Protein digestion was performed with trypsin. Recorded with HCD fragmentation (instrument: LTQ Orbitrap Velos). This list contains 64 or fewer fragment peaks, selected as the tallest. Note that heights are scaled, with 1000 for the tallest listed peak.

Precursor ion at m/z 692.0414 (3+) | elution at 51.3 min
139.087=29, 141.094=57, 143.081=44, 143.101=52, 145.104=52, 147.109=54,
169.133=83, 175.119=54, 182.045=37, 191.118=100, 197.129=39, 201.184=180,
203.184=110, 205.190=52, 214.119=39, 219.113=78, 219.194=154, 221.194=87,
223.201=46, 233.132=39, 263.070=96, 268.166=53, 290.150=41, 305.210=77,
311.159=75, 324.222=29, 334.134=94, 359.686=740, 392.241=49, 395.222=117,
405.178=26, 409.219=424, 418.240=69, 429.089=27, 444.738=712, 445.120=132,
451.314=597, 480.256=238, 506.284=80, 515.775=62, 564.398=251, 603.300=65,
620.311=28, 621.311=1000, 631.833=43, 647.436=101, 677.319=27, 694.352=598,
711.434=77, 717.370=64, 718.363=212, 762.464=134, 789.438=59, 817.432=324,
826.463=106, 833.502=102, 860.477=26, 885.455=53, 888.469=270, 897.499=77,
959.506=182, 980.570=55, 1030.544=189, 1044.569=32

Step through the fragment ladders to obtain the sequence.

The precursor ion at m/z 692.0414 carries charge 3+, so its neutral mass is 2073.102 Da.

Take water plus a proton (19.018) as the start and read the y series from the C-terminus:
y1 451.314: +432.296 = K(+304.21)
y2 564.398: +113.084 = L/I
y3 711.434: +147.036 = M(+15.99)
y4 826.463: +115.029 = D
y5 897.499: +71.036 = A
y6 1044.569: +147.070 = F
Step from the final y ion to the whole peptide (MH+): 1029.54 = residues left unassigned

b ladder from the N-terminus, baseline proton = 1.007:
b1 392.241: +391.234 = S with the terminal +304.21
b2 506.284: +114.043 = N
b3 621.311: +115.027 = D
b4 718.363: +97.052 = P
b5 817.432: +99.069 = V
b6 888.469: +71.037 = A
b7 959.506: +71.037 = A
b8 1030.544: +71.038 = A

The match is the peptide [+304.2054]-SNDPVAAAFADM[+15.9949]LK[+304.2054]. Its calculated mass is 2073.103 Da. The steps do not tell L from I, so the letters chosen there are not shown by the ladders.

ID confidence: secure
Fragment assignments: b3 = 621.311, y1 = 451.314, b5 = 817.432, b6 = 888.469, y2 = 564.398, b4 = 718.363, b8 = 1030.544, b7 = 959.506, y4-CH4SO = 762.464, y4 = 826.463, y5-CH4SO = 833.502, y3-CH4SO = 647.436, internal FAD = 334.134, b2 = 506.284, whole tag = 305.210, y5 = 897.499, y3 = 711.434, b3-H2O = 603.300, a5 = 789.438, y6-CH4SO = 980.570, internal PVA = 268.166, b1 = 392.241, internal AAF = 290.150, internal AAA = 214.119, y6 = 1044.569, internal AFAD = 405.178, a6 = 860.477